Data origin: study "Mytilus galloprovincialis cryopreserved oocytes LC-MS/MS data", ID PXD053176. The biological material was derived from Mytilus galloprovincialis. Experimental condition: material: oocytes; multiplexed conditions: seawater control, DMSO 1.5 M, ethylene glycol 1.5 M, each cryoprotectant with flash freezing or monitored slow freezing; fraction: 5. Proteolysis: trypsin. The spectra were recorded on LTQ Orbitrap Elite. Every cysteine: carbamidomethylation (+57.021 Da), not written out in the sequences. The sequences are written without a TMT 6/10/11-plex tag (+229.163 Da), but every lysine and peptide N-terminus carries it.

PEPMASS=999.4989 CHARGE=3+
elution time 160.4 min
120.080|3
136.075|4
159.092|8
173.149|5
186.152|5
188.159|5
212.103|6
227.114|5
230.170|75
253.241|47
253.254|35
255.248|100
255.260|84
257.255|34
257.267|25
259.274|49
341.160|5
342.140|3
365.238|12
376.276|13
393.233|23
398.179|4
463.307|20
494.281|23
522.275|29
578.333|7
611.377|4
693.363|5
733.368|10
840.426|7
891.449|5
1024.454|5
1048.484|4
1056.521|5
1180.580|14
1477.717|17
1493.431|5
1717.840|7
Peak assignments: 376.28 (y1 +K) | 463.31 (y2 +S) | 578.33 (y3 +D) | 693.36 (y4 +D) | 840.43 (y5 +F) | 1180.58 (y8 +PGW) | 393.23 (b1 +Y) | 522.28 (b2 +E) | 733.37 (b4 +PN) | 1048.48 (b6 +WE) | 365.24 (a1) | 494.28 (a2) | 341.16 (int. PGW) | 398.18 (int. PNW) | 120.08 (immonium F) | 136.08 (immonium Y) | 159.09 (immonium W) | 230.17 (intact tag)
Possible peptides:
1) YEPNWESIDSRPLPGWFDDSK [0.99]
Molecular formula: C132[13C]8H200N30[15N]2O41 | Calculated monoisotopic mass: 2995.4758 Da | Backbone bonds with an ion: 10 of 20 | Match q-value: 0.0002 | Order not shown by the fragments: P3-N4, W5-E6, S7-L13, P14-W16